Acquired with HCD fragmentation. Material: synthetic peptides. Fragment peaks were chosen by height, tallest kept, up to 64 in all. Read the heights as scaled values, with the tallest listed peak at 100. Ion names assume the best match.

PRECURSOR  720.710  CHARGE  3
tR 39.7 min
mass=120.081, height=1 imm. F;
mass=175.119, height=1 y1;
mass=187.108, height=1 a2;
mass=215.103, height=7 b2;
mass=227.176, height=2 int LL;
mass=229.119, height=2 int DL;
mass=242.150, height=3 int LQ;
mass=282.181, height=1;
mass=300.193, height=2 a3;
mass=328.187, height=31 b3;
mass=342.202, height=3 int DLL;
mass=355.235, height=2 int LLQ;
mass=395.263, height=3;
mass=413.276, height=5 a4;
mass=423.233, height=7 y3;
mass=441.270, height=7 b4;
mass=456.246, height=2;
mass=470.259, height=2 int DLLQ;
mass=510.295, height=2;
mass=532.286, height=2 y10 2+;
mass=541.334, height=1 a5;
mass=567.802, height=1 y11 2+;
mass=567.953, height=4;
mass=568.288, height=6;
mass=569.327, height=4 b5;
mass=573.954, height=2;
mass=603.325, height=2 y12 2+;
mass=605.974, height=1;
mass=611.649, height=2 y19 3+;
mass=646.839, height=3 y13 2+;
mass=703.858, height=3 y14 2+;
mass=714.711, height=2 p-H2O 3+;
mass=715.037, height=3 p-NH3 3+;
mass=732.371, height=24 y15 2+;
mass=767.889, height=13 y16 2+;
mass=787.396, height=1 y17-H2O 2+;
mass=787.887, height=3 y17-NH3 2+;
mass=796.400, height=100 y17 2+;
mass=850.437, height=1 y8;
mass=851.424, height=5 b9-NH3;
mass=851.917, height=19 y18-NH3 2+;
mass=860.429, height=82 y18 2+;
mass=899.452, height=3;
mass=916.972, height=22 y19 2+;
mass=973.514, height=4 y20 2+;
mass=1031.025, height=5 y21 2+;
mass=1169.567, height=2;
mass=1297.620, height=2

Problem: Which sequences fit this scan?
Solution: VDLLQGAGNSAAGRGAIADTFR, 99%